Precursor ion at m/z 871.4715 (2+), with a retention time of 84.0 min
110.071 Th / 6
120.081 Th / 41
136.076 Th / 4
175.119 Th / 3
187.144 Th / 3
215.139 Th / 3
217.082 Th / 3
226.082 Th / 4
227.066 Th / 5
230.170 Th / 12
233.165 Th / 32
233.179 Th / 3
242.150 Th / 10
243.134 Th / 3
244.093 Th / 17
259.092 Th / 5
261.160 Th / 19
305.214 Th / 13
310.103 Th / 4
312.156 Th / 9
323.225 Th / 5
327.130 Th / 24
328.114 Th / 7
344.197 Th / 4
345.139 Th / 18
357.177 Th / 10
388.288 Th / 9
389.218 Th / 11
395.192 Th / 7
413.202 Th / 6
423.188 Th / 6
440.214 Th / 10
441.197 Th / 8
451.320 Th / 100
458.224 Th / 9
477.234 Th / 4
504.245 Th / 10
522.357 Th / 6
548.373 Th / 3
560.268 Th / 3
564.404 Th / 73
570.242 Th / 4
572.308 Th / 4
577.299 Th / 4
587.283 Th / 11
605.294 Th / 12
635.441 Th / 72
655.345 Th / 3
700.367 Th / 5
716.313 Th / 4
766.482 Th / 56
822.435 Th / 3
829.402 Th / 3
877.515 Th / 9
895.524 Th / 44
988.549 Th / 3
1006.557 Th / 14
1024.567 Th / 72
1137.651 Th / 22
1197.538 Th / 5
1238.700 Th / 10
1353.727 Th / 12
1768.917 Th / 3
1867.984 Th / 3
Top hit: FLQDTIEEMALK[+304.2071] 99%
Elemental formula: C72[13C]7H129N15[15N]2O24S
Backbone bonds with an ion: 10 of 11
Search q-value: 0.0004
Annotation: 120.081 F immonium; 187.144 int. TI-CO; 215.139 int. TI; 217.082 int. DT; 233.165 a2; 242.150 int. LQ; 243.134 int. IE; 244.093 int. QD; 259.092 int. EE; 261.160 b2; 305.214 tag ion; 327.130 int. QDT-H2O; 345.139 int. QDT; 357.177 int. LQD; 389.218 b3; 451.320 y1; 458.224 int. LQDT; 504.245 b4; 564.404 y2; 577.299 a5; 587.283 b5-H2O; 605.294 b5; 635.441 y3; 700.367 b6-H2O; 766.482 y4; 829.402 b7-H2O; 877.515 y5-H2O; 895.524 y5; 1006.557 y6-H2O; 1024.567 y6; 1137.651 y7; 1238.700 y8; 1353.727 y9

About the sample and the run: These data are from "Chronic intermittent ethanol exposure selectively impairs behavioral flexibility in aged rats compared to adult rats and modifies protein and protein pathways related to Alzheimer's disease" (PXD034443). The material is from Rattus norvegicus. The proteins underwent trypsin digestion. The mass spectrometer used for acquisition was Q Exactive HF.